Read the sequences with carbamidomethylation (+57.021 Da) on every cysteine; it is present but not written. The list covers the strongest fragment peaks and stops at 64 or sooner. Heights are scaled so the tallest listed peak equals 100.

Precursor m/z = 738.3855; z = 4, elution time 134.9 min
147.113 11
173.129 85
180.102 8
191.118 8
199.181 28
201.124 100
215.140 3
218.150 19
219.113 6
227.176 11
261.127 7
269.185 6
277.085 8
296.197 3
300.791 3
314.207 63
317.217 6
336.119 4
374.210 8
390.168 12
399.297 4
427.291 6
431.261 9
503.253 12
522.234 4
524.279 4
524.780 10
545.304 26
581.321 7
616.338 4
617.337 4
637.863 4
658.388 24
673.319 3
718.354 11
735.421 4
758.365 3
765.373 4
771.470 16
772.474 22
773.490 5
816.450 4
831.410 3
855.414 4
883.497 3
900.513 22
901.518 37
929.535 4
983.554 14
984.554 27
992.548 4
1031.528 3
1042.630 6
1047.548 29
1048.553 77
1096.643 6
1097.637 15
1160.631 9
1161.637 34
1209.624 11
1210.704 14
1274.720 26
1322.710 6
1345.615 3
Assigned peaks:
  147.113 y1 +K
  522.234 y5
  718.354 y7 +PV
  855.414 y8 +H
  1345.615 y12
  673.319 y12++
  765.373 y14++ +AI
  219.113 b2 +AF
  1209.624 b12
  1322.710 b13 +L
  1048.553 b20++
  191.118 a2
Interpretation: AFLTGPHISVADLVAITELM(ox)HPVSAGCK
Probability: 0.90
Also possible: none found
Modifications: oxidation on M20 | Chemical formula: C131H212N34O39S2 | Monoisotopic mass: 2949.5092 Da | Mass error: +1.2 ppm | Cleavages seen: 9 of 27 | From protein: glutathione transferase (Gstt3, A0A8I6GKZ0) | Position in protein: 213-240 | Organism: Rattus norvegicus
Likely also present: TVLIM(ox)ELINNVAK [z=2] - b2 201.124, y2 218.150, b3 314.207, y3 317.217, b4 427.291, y4 431.261, y5 545.304, y6 658.388, y7 771.470, b7 816.450, y8 900.513, b8 929.535, y9 1047.548, y10 1160.631

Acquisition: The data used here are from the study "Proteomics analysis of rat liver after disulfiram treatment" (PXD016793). Taxon: Rattus norvegicus. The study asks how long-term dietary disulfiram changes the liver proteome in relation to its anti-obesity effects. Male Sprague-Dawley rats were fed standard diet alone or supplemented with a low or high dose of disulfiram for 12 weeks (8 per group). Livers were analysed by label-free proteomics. Sample conditions: strain: Sprague-Dawley; material: liver; treatment: disulfiram; dose: 100 mg/kg body weight; medium: standard diet; time: 12 weeks. Protein digestion was performed with trypsin. The spectra come from Q Exactive, and fragmentation was by HCD.